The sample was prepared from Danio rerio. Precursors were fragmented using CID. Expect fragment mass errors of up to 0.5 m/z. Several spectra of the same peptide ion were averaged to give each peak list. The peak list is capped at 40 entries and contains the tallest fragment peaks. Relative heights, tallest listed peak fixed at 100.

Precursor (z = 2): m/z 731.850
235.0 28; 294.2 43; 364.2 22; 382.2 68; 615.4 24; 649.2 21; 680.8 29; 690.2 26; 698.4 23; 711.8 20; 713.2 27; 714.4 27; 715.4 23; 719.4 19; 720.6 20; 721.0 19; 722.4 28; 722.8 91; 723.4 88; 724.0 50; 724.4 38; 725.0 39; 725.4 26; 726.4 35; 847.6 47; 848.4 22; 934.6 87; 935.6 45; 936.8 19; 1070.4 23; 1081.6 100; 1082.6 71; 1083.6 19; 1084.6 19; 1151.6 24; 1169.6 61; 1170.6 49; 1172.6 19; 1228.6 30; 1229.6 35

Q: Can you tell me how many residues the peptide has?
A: Residues: 12.

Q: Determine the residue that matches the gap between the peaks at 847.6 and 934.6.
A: For a gap of 87.0, the match is serine (S), with residue mass 87.0.

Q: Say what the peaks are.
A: [(294.2, "y2 +FK"), (847.6, "y7"), (934.6, "y8 +S"), (1081.6, "y9 +F"), (1228.6, "y10 +F"), (235.0, "b2 +M(ox)S"), (382.2, "b3 +F"), (1070.4, "b9"), (1169.6, "b10 +V"), (714.4, "y6-H2O"), (364.2, "b3-H2O"), (713.2, "b6-H2O"), (1151.6, "b10-H2O"), (722.8, "precursor-H2O++"), (848.4, "y7 13C"), (935.6, "y8 13C"), (1082.6, "y9 13C"), (1170.6, "b10 13C")]

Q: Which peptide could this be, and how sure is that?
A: M(ox)SFFSDPELVFK
Certainty: high, 99%

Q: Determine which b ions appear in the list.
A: b2, b3, b9 and b10.

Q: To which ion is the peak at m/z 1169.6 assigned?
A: m/z 1169.6 is identified as b10, representing the first 10 residues (MSFFSDPELV), charge 1+.

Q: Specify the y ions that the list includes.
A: y2, y7, y8, y9 and y10.